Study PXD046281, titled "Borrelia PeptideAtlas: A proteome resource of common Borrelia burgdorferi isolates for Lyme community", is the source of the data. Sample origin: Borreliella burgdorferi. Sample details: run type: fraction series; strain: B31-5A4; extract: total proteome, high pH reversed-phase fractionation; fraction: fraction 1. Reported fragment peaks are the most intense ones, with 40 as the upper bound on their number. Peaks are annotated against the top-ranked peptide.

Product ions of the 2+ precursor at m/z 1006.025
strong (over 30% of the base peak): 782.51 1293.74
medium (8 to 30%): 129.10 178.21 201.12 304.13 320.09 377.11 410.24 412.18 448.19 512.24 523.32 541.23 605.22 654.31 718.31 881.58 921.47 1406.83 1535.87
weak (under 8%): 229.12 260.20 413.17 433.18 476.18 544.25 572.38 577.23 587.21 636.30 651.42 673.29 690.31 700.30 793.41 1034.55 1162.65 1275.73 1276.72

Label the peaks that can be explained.
201.12 is internal VE-CO, 229.12 is internal VE, 260.20 is y2, 304.13 is internal M(ox)GV, 320.09 is b3, 377.11 is b4, 410.24 is internal PIAQ, 412.18 is b5-CH4SO, 413.17 is internal PAED, 433.18 is internal M(ox)GVE, 448.19 is a5, 476.18 is b5, 512.24 is internal PAEDV, 523.32 is internal PIAQL, 541.23 is b6-CH4SO, 572.38 is y5, 577.23 is a6, 587.21 is b6-H2O, 605.22 is b6, 651.42 is internal PIAQLK, 654.31 is b7-CH4SO, 690.31 is a7, 700.30 is b7-H2O, 718.31 is b7, 782.51 is y7, 881.58 is y8, 1275.73 is y12-H2O, 1276.72 is y12-NH3, 1293.74 is y12, 1406.83 is y13, 1535.87 is y14

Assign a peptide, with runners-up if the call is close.
GDM(ox)GVEIPAEDVPIAQLKI (confidence 99%)

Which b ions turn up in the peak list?
b3, b4, b5, b6 and b7.

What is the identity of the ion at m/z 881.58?
Identity of m/z 881.58: y8 - the last 8 residues (VPIAQLKI), charge 1+.

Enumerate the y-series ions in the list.
y2, y5, y7, y8, y12, y13 and y14.